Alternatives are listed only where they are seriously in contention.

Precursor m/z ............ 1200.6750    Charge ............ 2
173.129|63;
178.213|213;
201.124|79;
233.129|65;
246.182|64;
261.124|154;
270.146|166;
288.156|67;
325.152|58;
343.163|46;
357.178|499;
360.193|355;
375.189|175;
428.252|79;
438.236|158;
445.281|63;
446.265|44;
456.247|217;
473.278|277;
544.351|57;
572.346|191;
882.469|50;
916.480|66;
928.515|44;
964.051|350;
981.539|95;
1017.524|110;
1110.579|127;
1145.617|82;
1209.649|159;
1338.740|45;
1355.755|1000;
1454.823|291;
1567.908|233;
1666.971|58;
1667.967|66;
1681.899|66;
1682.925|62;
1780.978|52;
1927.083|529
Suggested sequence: SSLSVPYVIVPLKTGQQEVEVK (99%)
Modified residues: none; Calculated mass: 2399.3312 Da; Intensity explained: 73%; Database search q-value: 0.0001; Measured neutral mass: 2399.335 Da
Ion assignments:
173.129|63 = int(SL-CO);
178.213|213 = unassigned;
201.124|79 = int(SL);
233.129|65 = int(PY-CO);
246.182|64 = y2;
261.124|154 = int(PY);
270.146|166 = b3-H2O;
288.156|67 = b3;
325.152|58 = unassigned;
343.163|46 = unassigned;
357.178|499 = b4-H2O;
360.193|355 = int(VPY);
375.189|175 = b4;
428.252|79 = unassigned;
438.236|158 = unassigned;
445.281|63 = unassigned;
446.265|44 = unassigned;
456.247|217 = b5-H2O;
473.278|277 = int(PYVI);
544.351|57 = unassigned;
572.346|191 = int(PYVIV);
882.469|50 = unassigned;
916.480|66 = y8;
928.515|44 = b9-H2O;
964.051|350 = y17(2+);
981.539|95 = unassigned;
1017.524|110 = y9;
1110.579|127 = unassigned;
1145.617|82 = y10;
1209.649|159 = unassigned;
1338.740|45 = y12-NH3;
1355.755|1000 = y12;
1454.823|291 = y13;
1567.908|233 = y14;
1666.971|58 = y15;
1667.967|66 = y15 M+1;
1681.899|66 = unassigned;
1682.925|62 = unassigned;
1780.978|52 = b17-NH3;
1927.083|529 = unassigned

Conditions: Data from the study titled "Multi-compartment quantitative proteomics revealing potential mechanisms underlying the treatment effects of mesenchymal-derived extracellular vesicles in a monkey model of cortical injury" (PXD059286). The biological source of the sample is Macaca mulatta. Experimental condition: material: depleted plasma; health: cortical injury of primary motor cortex; time: 14 days after injury (before second infusion). enzyme=trypsin. Recorded with HCD fragmentation (instrument: Orbitrap Fusion Lumos).